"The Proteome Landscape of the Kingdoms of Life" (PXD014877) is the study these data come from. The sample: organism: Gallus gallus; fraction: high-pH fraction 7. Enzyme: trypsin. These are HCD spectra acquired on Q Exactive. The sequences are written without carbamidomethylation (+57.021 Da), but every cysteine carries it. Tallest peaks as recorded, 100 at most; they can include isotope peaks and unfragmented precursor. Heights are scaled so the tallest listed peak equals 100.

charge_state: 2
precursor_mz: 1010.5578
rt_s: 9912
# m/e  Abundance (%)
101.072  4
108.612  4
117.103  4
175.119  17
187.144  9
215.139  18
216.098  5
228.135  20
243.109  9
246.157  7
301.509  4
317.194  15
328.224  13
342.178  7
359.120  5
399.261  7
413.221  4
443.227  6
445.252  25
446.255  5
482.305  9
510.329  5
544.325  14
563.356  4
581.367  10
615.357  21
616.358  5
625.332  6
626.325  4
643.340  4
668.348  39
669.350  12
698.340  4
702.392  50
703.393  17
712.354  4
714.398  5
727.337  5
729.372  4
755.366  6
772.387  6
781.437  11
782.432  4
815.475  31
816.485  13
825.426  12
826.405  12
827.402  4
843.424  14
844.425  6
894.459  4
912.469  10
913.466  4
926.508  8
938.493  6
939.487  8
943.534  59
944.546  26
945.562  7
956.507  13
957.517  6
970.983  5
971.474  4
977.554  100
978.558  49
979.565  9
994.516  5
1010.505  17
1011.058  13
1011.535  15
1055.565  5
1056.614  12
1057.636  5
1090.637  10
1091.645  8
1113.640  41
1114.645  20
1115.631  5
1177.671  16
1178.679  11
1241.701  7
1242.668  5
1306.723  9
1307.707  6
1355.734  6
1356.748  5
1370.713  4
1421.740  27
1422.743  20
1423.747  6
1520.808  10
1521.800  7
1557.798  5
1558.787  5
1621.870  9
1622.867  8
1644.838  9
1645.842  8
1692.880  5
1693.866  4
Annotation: 175.119: y1 | 187.144: a2 | 215.139: b2 | 328.224: b3 | 399.261: b4 | 413.221: y3 | 482.305: b5-H2O | 581.367: b6-H2O | 668.348: y6 | 669.350: y6 13C | 714.398: b7 | 781.437: y7 | 825.426: b8-H2O | 912.469: b9-H2O | 913.466: b9-H2O 13C | 977.554: y9 | 978.558: y9 13C | 979.565: y9 13C2 | 1090.637: y10 | 1091.645: y10 13C | 1177.671: y11 | 1178.679: y11 13C | 1306.723: y12 | 1421.740: y13 | 1422.743: y13 13C | 1423.747: y13 13C2 | 1520.808: y14 | 1521.800: y14 13C | 1621.870: y15 | 1622.867: y15 13C | 1692.880: y16
Best candidate: TLLATVDESLPVLPASTHR
How sure: 0.99
Mods: none | Mass error: +0.5 ppm | Matched intensity: 40% | Bonds covered: 13 of 18 | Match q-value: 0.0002 | Residues whose order the peaks leave open: T1-L2, P11-V12, P14-S16, T17-H18